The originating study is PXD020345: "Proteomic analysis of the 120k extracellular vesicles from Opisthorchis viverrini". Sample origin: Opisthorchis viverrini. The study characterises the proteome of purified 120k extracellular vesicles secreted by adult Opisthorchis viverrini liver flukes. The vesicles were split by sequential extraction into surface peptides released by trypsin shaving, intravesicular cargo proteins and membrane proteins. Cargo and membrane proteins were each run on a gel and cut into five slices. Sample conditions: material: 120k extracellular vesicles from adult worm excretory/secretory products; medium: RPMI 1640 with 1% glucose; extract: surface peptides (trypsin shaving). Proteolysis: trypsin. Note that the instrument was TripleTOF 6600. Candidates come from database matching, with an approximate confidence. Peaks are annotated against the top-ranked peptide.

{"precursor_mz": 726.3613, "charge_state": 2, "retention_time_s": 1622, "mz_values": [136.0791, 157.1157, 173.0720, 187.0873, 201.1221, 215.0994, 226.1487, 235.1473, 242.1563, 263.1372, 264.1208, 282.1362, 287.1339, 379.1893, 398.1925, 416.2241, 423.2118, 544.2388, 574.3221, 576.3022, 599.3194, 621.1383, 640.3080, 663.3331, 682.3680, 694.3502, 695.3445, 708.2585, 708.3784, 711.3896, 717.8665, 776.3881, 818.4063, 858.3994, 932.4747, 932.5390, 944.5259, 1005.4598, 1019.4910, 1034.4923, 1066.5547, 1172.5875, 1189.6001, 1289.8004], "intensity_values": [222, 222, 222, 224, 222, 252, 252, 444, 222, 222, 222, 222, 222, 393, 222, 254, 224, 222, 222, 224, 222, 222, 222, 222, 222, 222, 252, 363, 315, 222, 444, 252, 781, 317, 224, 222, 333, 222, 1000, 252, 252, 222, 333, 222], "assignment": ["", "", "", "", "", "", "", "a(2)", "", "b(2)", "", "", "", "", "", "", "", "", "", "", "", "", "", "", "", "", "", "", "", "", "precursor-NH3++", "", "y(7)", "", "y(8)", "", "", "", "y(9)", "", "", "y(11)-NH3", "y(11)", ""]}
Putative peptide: YVGISNPAFVDNR
Confidence: 90%
Theoretical neutral mass: 1450.7205 Da
Bond coverage: 4 of 12
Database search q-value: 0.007
Residues the ladder does not order: Y1-V2, G3-I4, P7-R13